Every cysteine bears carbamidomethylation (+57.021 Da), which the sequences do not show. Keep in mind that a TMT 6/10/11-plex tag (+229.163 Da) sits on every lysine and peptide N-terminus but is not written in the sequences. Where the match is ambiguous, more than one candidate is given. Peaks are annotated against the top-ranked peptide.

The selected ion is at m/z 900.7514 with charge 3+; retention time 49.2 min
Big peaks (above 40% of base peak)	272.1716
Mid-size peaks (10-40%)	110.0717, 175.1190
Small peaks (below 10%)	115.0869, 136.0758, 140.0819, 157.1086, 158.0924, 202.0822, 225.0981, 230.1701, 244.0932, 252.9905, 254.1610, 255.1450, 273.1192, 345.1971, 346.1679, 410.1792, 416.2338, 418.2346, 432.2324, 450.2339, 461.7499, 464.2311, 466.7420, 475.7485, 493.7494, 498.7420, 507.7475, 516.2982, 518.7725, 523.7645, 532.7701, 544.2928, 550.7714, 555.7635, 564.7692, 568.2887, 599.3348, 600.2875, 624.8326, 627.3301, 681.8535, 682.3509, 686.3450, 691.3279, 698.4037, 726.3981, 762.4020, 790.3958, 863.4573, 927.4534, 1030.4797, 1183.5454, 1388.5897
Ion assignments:
- 110.0717: imm. H
- 157.1086: y1-H2O
- 158.0924: y1-NH3
- 175.1190: y1
- 202.0822: internal-SN
- 225.0981: internal-HS
- 230.1701: cleaved tag
- 244.0932: internal-NE
- 254.1610: y2-H2O
- 255.1450: y2-NH3
- 272.1716: y2
- 273.1192: internal-SNA
- 345.1971: b1
- 410.1792: internal-HSNA
- 416.2338: b2
- 464.2311: b6^2+
- 498.7420: b7-H2O^2+
- 507.7475: b7^2+
- 516.2982: a3
- 544.2928: b3
- 555.7635: b8-H2O^2+
- 564.7692: b8^2+
- 600.2875: b9^2+
- 627.3301: b4-CH4SO
- 686.3450: y6
- 691.3279: b4
- 726.3981: b5-CH4SO
- 762.4020: a5
- 790.3958: b5
- 863.4573: b6-CH4SO
- 927.4534: b6
- 1030.4797: y9
- 1388.5897: y12
Candidate sequences:
- DAQM[Oxidation]VHSNALNEDTQDELGDPR - firm, 99%
Mods: oxidation on M4 | Calculated monoisotopic mass: 2699.2296 Da | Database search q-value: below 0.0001 | Protein match: Alpha-2-macroglobulin receptor-associated protein (Lrpap1, P55302) | Location: 132-153 | Taxon: Mus musculus | Precursor neutral mass: 2699.232 Da | Residues the ladder does not order: N11-D13, T14-D16, E17-D20

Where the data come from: The sample derives from Mus musculus. Sample details: material: CD4+ T cell blasts; extract: streptavidin affinity purification; mixed: p110δ-AviTag vs control pull-down, unstimulated vs TCR-stimulated. Digested with trypsin. Spectra were recorded on Q Exactive Plus using HCD fragmentation.